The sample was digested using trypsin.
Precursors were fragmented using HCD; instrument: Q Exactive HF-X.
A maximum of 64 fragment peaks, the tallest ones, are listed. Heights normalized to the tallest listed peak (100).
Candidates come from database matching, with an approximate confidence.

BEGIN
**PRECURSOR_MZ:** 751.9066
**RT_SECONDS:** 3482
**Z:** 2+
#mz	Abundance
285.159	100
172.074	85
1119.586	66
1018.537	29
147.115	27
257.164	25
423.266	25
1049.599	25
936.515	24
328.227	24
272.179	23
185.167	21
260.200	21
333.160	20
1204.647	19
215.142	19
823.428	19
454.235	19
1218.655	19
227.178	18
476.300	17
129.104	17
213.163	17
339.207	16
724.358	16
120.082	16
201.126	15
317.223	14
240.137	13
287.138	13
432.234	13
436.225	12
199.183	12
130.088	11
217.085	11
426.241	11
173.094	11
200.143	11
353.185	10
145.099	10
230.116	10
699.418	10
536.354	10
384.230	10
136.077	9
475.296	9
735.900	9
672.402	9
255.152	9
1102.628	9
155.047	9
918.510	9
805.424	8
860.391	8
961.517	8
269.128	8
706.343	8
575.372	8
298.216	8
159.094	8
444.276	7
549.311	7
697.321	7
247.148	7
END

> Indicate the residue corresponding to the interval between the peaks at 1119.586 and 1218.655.
A difference of 99.069 is observed; it matches valine (V), residue mass 99.068.

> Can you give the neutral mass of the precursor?
1501.799 Da, from (m/z − 1.00728) × 2.

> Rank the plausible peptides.
GNLVTGFDYIYIK
Probability: 0.99

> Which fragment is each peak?
m/z 120.082: imm F
m/z 129.104: y1-H2O
m/z 130.088: y1-NH3
m/z 136.077: imm Y
m/z 147.115: y1
m/z 155.047: b2-NH3
m/z 172.074: b2
m/z 185.167: int LV-CO
m/z 201.126: int VT
m/z 213.163: int LV
m/z 257.164: a3
m/z 260.200: y2
m/z 285.159: b3
m/z 384.230: b4
m/z 423.266: y3
m/z 536.354: y4
m/z 699.418: y5
m/z 961.517: y7
m/z 1018.537: y8
m/z 1119.586: y9
m/z 1218.655: y10